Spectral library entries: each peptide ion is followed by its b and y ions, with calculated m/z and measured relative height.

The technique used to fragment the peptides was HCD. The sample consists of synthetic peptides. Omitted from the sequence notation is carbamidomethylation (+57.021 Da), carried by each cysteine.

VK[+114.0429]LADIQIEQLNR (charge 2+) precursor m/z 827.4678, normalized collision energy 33
175.119 ... 6 y1 | 289.162 ... 6 y2 | 342.214 ... 14 b2 | 402.246 ... 5 y3 | 526.335 ... 4 b4 |
530.305 ... 13 y4 | 641.362 ... 6 b5 | 659.347 ... 18 y5 | 754.446 ... 6 b6 | 772.431 ... 17 y6 |
777.934 ... 6 y12^2 | 882.504 ... 4 b7 | 900.490 ... 34 y7 | 995.588 ... 2 b8 | 1013.574 ... 37 y8 |
1128.601 ... 39 y9 | 1199.638 ... 75 y10 | 1312.722 ... 100 y11

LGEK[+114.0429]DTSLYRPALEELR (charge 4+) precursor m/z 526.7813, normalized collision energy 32
171.113 ... 6 b2 | 175.119 ... 8 y1 | 288.203 ... 24 y2 | 300.155 ... 2 b3 | 329.164 ... 2 b5^2 |
379.688 ... 2 b6^2 | 417.246 ... 11 y3 | 423.204 ... 1 b7^2 | 492.285 ... 7 y8^2 | 542.293 ... 4 b4 |
546.288 ... 14 y4 | 573.817 ... 100 y9^2 | 602.323 ... 4 y14^3 | 630.359 ... 81 y10^2 | 639.328 ... 7 b10^2 |
645.337 ... 3 y15^3 | 657.320 ... 7 b5 | 659.372 ... 3 y5 | 664.345 ... 10 y16^3 | 673.875 ... 76 y11^2 |
723.373 ... 5 b12^2 | 724.399 ... 21 y12^2 | 758.368 ... 4 b6 | 779.915 ... 1 b13^2 | 781.912 ... 19 y13^2 |
827.462 ... 14 y7 | 845.400 ... 7 b7 | 902.981 ... 3 y14^2

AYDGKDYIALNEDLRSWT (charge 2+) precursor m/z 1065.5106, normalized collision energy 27
535.251 ... 9 b5 | 549.278 ... 14 y4 | 650.278 ... 25 b6 | 662.362 ... 49 y5 | 777.389 ... 17 y6 |
813.341 ... 18 b7 | 862.436 ... 12 y14^2 | 869.426 ... 14 b15^2 | 890.947 ... 86 y15^2 | 906.432 ... 17 y7 |
912.942 ... 10 b16^2 | 926.425 ... 33 b8 | 948.460 ... 96 y16^2 | 997.463 ... 21 b9 | 1005.981 ... 32 b17^2 |
1020.474 ... 55 y8 | 1029.992 ... 19 y17^2 | 1110.547 ... 18 b10 | 1133.559 ... 45 y9 | 1204.596 ... 100 y10 |
1317.680 ... 43 y11 | 1353.632 ... 8 b12 | 1468.659 ... 18 b13 | 1480.743 ... 28 y12 | 1595.770 ... 32 y13

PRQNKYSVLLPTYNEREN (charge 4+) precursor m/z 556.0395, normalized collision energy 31
133.061 ... 12 y1 | 254.161 ... 5 b2 | 312.682 ... 8 b5^2 | 331.149 ... 3 y5^2 | 382.220 ... 2 b3 |
394.214 ... 15 b6^2 | 400.568 ... 2 b10^3 | 412.680 ... 6 y6^2 | 418.204 ... 16 y3 | 437.730 ... 5 b7^2 |
466.602 ... 2 b12^3 | 487.264 ... 29 b8^2 | 496.263 ... 9 b4 | 511.731 ... 31 y8^2 | 543.806 ... 98 b9^2 |
547.247 ... 34 y4 | 600.348 ... 100 b10^2 | 624.358 ... 13 b5 | 648.875 ... 3 b11^2 | 661.290 ... 86 y5 |
697.032 ... 1 b17^3 | 699.399 ... 20 b12^2 | 787.421 ... 5 b6 | 824.353 ... 38 y6 | 874.453 ... 3 b7 |
925.401 ... 17 y7 | 973.521 ... 3 b8 | 1022.454 ... 10 y8 | 1086.605 ... 4 b9 | 1199.690 ... 4 b10

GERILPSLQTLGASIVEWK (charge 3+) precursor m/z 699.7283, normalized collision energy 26
147.113 ... 6 y1 | 187.071 ... 9 b2 | 333.192 ... 13 y2 | 333.700 ... 2 b6^2 | 377.216 ... 3 b7^2 |
433.758 ... 9 b8^2 | 456.257 ... 2 b4 | 462.235 ... 8 y3 | 497.788 ... 16 b9^2 | 501.785 ... 3 y9^2 |
548.311 ... 37 b10^2 | 552.308 ... 2 y10^2 | 561.303 ... 10 y4 | 569.341 ... 25 b5 | 604.854 ... 9 b11^2 |
616.338 ... 3 y11^2 | 633.364 ... 11 b12^2 | 668.883 ... 6 b13^2 | 674.387 ... 7 y5 | 712.399 ... 3 b14^2 |
753.425 ... 13 b7 | 761.419 ... 19 y6 | 764.922 ... 4 y14^2 | 818.475 ... 3 b16^2 | 832.456 ... 17 y7 |
866.509 ... 23 b8 | 889.478 ... 100 y8 | 994.568 ... 13 b9 | 1002.562 ... 22 y9 | 1095.616 ... 10 b10 |
1103.609 ... 21 y10 | 1231.668 ... 3 y11

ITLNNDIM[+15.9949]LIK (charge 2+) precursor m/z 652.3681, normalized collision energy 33
147.113 ... 43 y1 | 215.139 ... 100 b2 | 260.197 ... 21 y2 | 373.281 ... 20 y3 | 442.266 ... 3 b4 |
488.760 ... 7 y8^2 | 520.316 ... 33 y4 | 545.302 ... 8 y9^2 | 556.309 ... 2 b5 | 595.826 ... 3 y10^2 |
633.400 ... 30 y5 | 671.336 ... 3 b6 | 748.427 ... 21 y6 | 862.470 ... 43 y7 | 931.455 ... 3 b8 |
976.513 ... 72 y8 | 1044.539 ... 2 b9 | 1089.597 ... 39 y9 | 1190.645 ... 16 y10